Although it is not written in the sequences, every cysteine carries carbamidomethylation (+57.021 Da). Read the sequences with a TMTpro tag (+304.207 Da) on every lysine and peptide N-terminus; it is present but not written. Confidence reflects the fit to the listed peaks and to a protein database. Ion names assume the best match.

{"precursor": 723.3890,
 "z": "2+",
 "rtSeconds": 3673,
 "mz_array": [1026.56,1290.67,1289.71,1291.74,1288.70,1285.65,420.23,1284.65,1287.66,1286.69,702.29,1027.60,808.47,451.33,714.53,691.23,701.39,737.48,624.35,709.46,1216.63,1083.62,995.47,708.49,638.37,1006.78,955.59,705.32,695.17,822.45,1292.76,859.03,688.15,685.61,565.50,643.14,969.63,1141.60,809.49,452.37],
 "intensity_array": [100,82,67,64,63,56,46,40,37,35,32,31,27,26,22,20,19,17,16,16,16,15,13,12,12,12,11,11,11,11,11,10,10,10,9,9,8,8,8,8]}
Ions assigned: b1 420.23, b3 624.35, y5 638.37, y6 or a4 709.46, precursor-H2O++ 714.53, b4 737.48, b5 808.47, b5 M+1 809.49, y7 822.45, b6 955.59, y8 969.63, y9 1026.56, y9 M+1 1027.60, b7 1083.62
Peptide call: DGFLAFQTSR 99%
Molecular formula: C59[13C]7H101N15[15N]2O19; Calculated monoisotopic mass: 1444.7635 Da; Bond coverage: 7 of 9; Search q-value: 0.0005; Source protein: Trafficking protein particle complex subunit 1 (TRAPPC1, Q9Y5R8); Order not fixed by the main ion series: T8-R10

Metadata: Sample from Homo sapiens. Sample details: material: retina (macular punch inferior to fovea); mixed in multiplex: post-mortem interval 12 h and 18 h, 7 donors; fraction: high pH fraction 29% acetonitrile. The proteins were cleaved with trypsin. Recorded with CID fragmentation (instrument: Orbitrap Eclipse). Fragment m/z values are accurate only to about 0.5.